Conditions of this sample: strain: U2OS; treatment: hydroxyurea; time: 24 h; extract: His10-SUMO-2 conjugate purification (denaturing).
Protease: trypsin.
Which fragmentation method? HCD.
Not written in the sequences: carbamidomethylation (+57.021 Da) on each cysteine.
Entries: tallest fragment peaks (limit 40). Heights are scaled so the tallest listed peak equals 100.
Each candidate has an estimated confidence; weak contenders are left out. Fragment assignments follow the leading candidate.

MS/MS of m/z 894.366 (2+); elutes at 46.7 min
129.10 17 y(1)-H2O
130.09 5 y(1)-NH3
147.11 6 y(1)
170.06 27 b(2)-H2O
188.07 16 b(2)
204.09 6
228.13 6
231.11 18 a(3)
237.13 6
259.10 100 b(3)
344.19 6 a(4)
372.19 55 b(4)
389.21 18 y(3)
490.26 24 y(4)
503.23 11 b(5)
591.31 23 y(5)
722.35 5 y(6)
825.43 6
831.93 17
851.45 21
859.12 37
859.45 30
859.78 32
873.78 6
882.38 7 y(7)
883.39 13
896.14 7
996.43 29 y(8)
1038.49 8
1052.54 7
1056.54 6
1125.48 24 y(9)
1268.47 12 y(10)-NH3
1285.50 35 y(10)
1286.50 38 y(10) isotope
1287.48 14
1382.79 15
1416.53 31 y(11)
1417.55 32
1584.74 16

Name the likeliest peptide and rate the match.
[Carbamyl]-SGAIMCENCMTTNQK, firm, 99%

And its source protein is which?
Transcriptional repressor p66-alpha (GATAD2A, Q86YP4), residues 433 to 447.

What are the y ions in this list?
y1, y3, y4, y5, y6, y7, y8, y9, y10 and y11.

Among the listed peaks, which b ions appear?
b2, b3, b4 and b5.